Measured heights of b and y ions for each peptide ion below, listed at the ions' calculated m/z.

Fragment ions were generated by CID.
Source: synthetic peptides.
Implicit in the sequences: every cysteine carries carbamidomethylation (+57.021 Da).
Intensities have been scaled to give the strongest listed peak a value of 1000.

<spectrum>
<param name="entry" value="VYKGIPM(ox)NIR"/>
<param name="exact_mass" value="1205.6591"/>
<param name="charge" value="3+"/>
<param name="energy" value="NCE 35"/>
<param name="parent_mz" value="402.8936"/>
<peakList>
<pt mz="919.4706" intensity="2" label="b8+"/>
<pt mz="816.4396" intensity="12" label="y7+"/>
<pt mz="805.4277" intensity="2" label="b7+"/>
<pt mz="759.4182" intensity="1" label="y6+"/>
<pt mz="658.3923" intensity="13" label="b6+"/>
<pt mz="646.3341" intensity="74" label="y5+"/>
<pt mz="561.3395" intensity="385" label="b5+"/>
<pt mz="554.3026" intensity="674" label="y9++"/>
<pt mz="549.2814" intensity="57" label="y4+"/>
<pt mz="472.7709" intensity="369" label="y8++"/>
<pt mz="460.2390" intensity="8" label="b8++"/>
<pt mz="448.2554" intensity="10" label="b4+"/>
<pt mz="408.7234" intensity="1" label="y7++"/>
<pt mz="402.2459" intensity="1" label="y3+"/>
<pt mz="380.2127" intensity="10" label="y6++"/>
<pt mz="329.6998" intensity="35" label="b6++"/>
<pt mz="323.6707" intensity="1000" label="y5++"/>
<pt mz="288.2030" intensity="21" label="y2+"/>
<pt mz="281.1734" intensity="14" label="b5++"/>
<pt mz="275.1443" intensity="2" label="y4++"/>
<pt mz="263.1390" intensity="57" label="b2+"/>
<pt mz="224.6314" intensity="1" label="b4++"/>
<pt mz="201.6266" intensity="6" label="y3++"/>
<pt mz="196.1206" intensity="1" label="b3++"/>
<pt mz="175.1190" intensity="35" label="y1+"/>
</peakList>
</spectrum>

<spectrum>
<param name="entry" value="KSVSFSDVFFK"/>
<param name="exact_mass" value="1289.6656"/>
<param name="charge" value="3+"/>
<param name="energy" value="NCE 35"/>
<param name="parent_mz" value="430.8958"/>
<peakList>
<pt mz="997.4989" intensity="8" label="b9+"/>
<pt mz="976.4775" intensity="2" label="y8+"/>
<pt mz="889.4454" intensity="10" label="y7+"/>
<pt mz="850.4305" intensity="31" label="b8+"/>
<pt mz="751.3621" intensity="253" label="b7+"/>
<pt mz="742.3770" intensity="229" label="y6+"/>
<pt mz="655.3450" intensity="417" label="y5+"/>
<pt mz="636.3351" intensity="124" label="b6+"/>
<pt mz="581.7926" intensity="35" label="y10++"/>
<pt mz="572.7873" intensity="149" label="b10++"/>
<pt mz="549.3031" intensity="506" label="b5+"/>
<pt mz="540.3181" intensity="356" label="y4+"/>
<pt mz="538.2766" intensity="8" label="y9++"/>
<pt mz="499.2531" intensity="105" label="b9++"/>
<pt mz="488.7424" intensity="25" label="y8++"/>
<pt mz="445.2263" intensity="126" label="y7++"/>
<pt mz="441.2496" intensity="1000" label="y3+"/>
<pt mz="425.7189" intensity="17" label="b8++"/>
<pt mz="402.2347" intensity="353" label="b4+"/>
<pt mz="376.1847" intensity="234" label="b7++"/>
<pt mz="371.6921" intensity="678" label="y6++"/>
<pt mz="328.1761" intensity="205" label="y5++"/>
<pt mz="318.6712" intensity="398" label="b6++"/>
<pt mz="315.2027" intensity="93" label="b3+"/>
<pt mz="294.1812" intensity="147" label="y2+"/>
<pt mz="275.1552" intensity="29" label="b5++"/>
<pt mz="270.6627" intensity="200" label="y4++"/>
<pt mz="221.1284" intensity="57" label="y3++"/>
<pt mz="216.1343" intensity="12" label="b2+"/>
<pt mz="201.6210" intensity="7" label="b4++"/>
<pt mz="158.1050" intensity="4" label="b3++"/>
<pt mz="147.1128" intensity="66" label="y1+"/>
</peakList>
</spectrum>

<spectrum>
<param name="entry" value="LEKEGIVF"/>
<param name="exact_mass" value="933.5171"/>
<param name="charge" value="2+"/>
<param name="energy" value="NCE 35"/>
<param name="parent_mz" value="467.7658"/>
<peakList>
<pt mz="821.4404" intensity="109" label="y7+"/>
<pt mz="769.4454" intensity="1000" label="b7+"/>
<pt mz="692.3978" intensity="786" label="y6+"/>
<pt mz="670.3770" intensity="426" label="b6+"/>
<pt mz="564.3028" intensity="53" label="y5+"/>
<pt mz="557.2930" intensity="26" label="b5+"/>
<pt mz="500.2715" intensity="20" label="b4+"/>
<pt mz="435.2602" intensity="50" label="y4+"/>
<pt mz="411.2238" intensity="96" label="y7++"/>
<pt mz="385.2263" intensity="533" label="b7++"/>
<pt mz="378.2387" intensity="33" label="y3+"/>
<pt mz="371.2289" intensity="436" label="b3+"/>
<pt mz="346.7025" intensity="19" label="y6++"/>
<pt mz="335.6921" intensity="66" label="b6++"/>
<pt mz="279.1501" intensity="40" label="b5++"/>
<pt mz="265.1547" intensity="279" label="y2+"/>
<pt mz="243.1339" intensity="294" label="b2+"/>
<pt mz="166.0863" intensity="596" label="y1+"/>
</peakList>
</spectrum>

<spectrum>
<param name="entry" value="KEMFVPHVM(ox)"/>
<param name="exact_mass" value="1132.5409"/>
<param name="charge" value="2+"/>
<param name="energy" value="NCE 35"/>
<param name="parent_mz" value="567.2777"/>
<peakList>
<pt mz="1005.4532" intensity="599" label="y8+"/>
<pt mz="968.5023" intensity="103" label="b8+"/>
<pt mz="876.4106" intensity="439" label="y7+"/>
<pt mz="869.4338" intensity="211" label="b7+"/>
<pt mz="745.3702" intensity="181" label="y6+"/>
<pt mz="732.3749" intensity="31" label="b6+"/>
<pt mz="635.3221" intensity="537" label="b5+"/>
<pt mz="598.3018" intensity="142" label="y5+"/>
<pt mz="536.2537" intensity="93" label="b4+"/>
<pt mz="503.2303" intensity="8" label="y8++"/>
<pt mz="499.2333" intensity="1000" label="y4+"/>
<pt mz="484.7548" intensity="210" label="b8++"/>
<pt mz="438.7090" intensity="5" label="y7++"/>
<pt mz="435.2206" intensity="372" label="b7++"/>
<pt mz="402.1806" intensity="66" label="y3+"/>
<pt mz="389.1853" intensity="63" label="b3+"/>
<pt mz="373.1887" intensity="4" label="y6++"/>
<pt mz="318.1647" intensity="1" label="b5++"/>
<pt mz="268.6305" intensity="1" label="b4++"/>
<pt mz="265.1216" intensity="133" label="y2+"/>
<pt mz="258.1448" intensity="76" label="b2+"/>
<pt mz="250.1203" intensity="1" label="y4++"/>
<pt mz="166.0532" intensity="35" label="y1+"/>
</peakList>
</spectrum>

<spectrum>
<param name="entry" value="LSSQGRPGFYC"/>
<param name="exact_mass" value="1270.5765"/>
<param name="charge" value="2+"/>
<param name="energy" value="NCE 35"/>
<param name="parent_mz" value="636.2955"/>
<peakList>
<pt mz="1158.4996" intensity="28" label="y10+"/>
<pt mz="1093.5425" intensity="399" label="b10+"/>
<pt mz="1071.4677" intensity="151" label="y9+"/>
<pt mz="984.4356" intensity="95" label="y8+"/>
<pt mz="930.4792" intensity="432" label="b9+"/>
<pt mz="856.3770" intensity="340" label="y7+"/>
<pt mz="799.3556" intensity="76" label="y6+"/>
<pt mz="783.4108" intensity="44" label="b8+"/>
<pt mz="726.3893" intensity="12" label="b7+"/>
<pt mz="643.2545" intensity="560" label="y5+"/>
<pt mz="629.3365" intensity="1000" label="b6+"/>
<pt mz="579.7535" intensity="201" label="y10++"/>
<pt mz="547.2749" intensity="223" label="b10++"/>
<pt mz="546.2017" intensity="39" label="y4+"/>
<pt mz="536.2375" intensity="649" label="y9++"/>
<pt mz="492.7214" intensity="120" label="y8++"/>
<pt mz="489.1802" intensity="104" label="y3+"/>
<pt mz="473.2354" intensity="16" label="b5+"/>
<pt mz="428.6922" intensity="13" label="y7++"/>
<pt mz="416.2140" intensity="58" label="b4+"/>
<pt mz="400.1814" intensity="5" label="y6++"/>
<pt mz="392.2090" intensity="9" label="b8++"/>
<pt mz="342.1118" intensity="312" label="y2+"/>
<pt mz="315.1719" intensity="2" label="b6++"/>
<pt mz="288.1554" intensity="6" label="b3+"/>
<pt mz="201.1234" intensity="29" label="b2+"/>
<pt mz="179.0485" intensity="22" label="y1+"/>
</peakList>
</spectrum>

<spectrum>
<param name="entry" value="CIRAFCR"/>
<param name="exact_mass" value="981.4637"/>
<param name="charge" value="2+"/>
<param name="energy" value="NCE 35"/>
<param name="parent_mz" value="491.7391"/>
<peakList>
<pt mz="808.3593" intensity="325" label="b6+"/>
<pt mz="709.3563" intensity="18" label="y5+"/>
<pt mz="648.3286" intensity="301" label="b5+"/>
<pt mz="553.2551" intensity="533" label="y4+"/>
<pt mz="501.2602" intensity="52" label="b4+"/>
<pt mz="482.2180" intensity="1000" label="y3+"/>
<pt mz="430.2231" intensity="152" label="b3+"/>
<pt mz="411.7238" intensity="74" label="y6++"/>
<pt mz="404.6833" intensity="33" label="b6++"/>
<pt mz="355.1818" intensity="54" label="y5++"/>
<pt mz="335.1496" intensity="105" label="y2+"/>
<pt mz="324.6679" intensity="39" label="b5++"/>
<pt mz="277.1312" intensity="9" label="y4++"/>
<pt mz="274.1220" intensity="67" label="b2+"/>
<pt mz="251.1337" intensity="7" label="b4++"/>
<pt mz="175.1190" intensity="173" label="y1+"/>
</peakList>
</spectrum>

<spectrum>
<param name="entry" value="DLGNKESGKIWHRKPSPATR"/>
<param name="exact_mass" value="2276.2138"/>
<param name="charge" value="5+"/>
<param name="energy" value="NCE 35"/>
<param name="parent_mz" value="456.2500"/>
<peakList>
<pt mz="996.5479" intensity="2" label="y17++"/>
<pt mz="929.4687" intensity="2" label="b9+"/>
<pt mz="912.5374" intensity="3" label="y8+"/>
<pt mz="875.4790" intensity="6" label="y15++"/>
<pt mz="825.4471" intensity="1" label="b14++"/>
<pt mz="801.3737" intensity="1" label="b8+"/>
<pt mz="767.4417" intensity="2" label="y13++"/>
<pt mz="761.3997" intensity="2" label="b13++"/>
<pt mz="756.4363" intensity="12" label="y7+"/>
<pt mz="744.3522" intensity="8" label="b7+"/>
<pt mz="721.4029" intensity="9" label="y19+++"/>
<pt mz="701.7080" intensity="82" label="b19+++"/>
<pt mz="683.7082" intensity="40" label="y18+++"/>
<pt mz="674.8835" intensity="134" label="y11++"/>
<pt mz="664.7010" intensity="17" label="y17+++"/>
<pt mz="657.3203" intensity="255" label="b6+"/>
<pt mz="644.3464" intensity="14" label="b17+++"/>
<pt mz="628.3413" intensity="80" label="y6+"/>
<pt mz="626.6868" intensity="226" label="y16+++"/>
<pt mz="618.3414" intensity="346" label="y10++"/>
<pt mz="614.8196" intensity="28" label="b11++"/>
<pt mz="611.9955" intensity="395" label="b16+++"/>
<pt mz="583.9884" intensity="885" label="y15+++"/>
<pt mz="582.9848" intensity="35" label="b15+++"/>
<pt mz="550.6339" intensity="138" label="b14+++"/>
<pt mz="540.9742" intensity="984" label="y14+++"/>
<pt mz="531.2885" intensity="105" label="y5+"/>
<pt mz="528.2776" intensity="87" label="b5+"/>
<pt mz="525.3018" intensity="228" label="y9++"/>
<pt mz="507.9355" intensity="22" label="b13+++"/>
<pt mz="492.9564" intensity="117" label="y12+++"/>
<pt mz="465.2380" intensity="25" label="b9++"/>
<pt mz="456.7723" intensity="3" label="y8++"/>
<pt mz="450.2581" intensity="61" label="y11+++"/>
<pt mz="444.2565" intensity="1000" label="y4+"/>
<pt mz="412.5634" intensity="97" label="y10+++"/>
<pt mz="400.1827" intensity="67" label="b4+"/>
<pt mz="378.7218" intensity="29" label="y7++"/>
<pt mz="372.6798" intensity="13" label="b7++"/>
<pt mz="350.5370" intensity="54" label="y9+++"/>
<pt mz="348.1891" intensity="47" label="b10+++"/>
<pt mz="347.2037" intensity="219" label="y3+"/>
<pt mz="329.1638" intensity="24" label="b6++"/>
<pt mz="314.6743" intensity="89" label="y6++"/>
<pt mz="310.4944" intensity="6" label="b9+++"/>
<pt mz="304.8506" intensity="18" label="y8+++"/>
<pt mz="286.1397" intensity="32" label="b3+"/>
<pt mz="276.1666" intensity="98" label="y2+"/>
<pt mz="266.1479" intensity="10" label="y5++"/>
<pt mz="264.6425" intensity="2" label="b5++"/>
<pt mz="252.8169" intensity="6" label="y7+++"/>
<pt mz="229.1183" intensity="536" label="b2+"/>
<pt mz="222.6319" intensity="351" label="y4++"/>
<pt mz="175.1190" intensity="30" label="y1+"/>
<pt mz="174.1055" intensity="1" label="y3++"/>
</peakList>
</spectrum>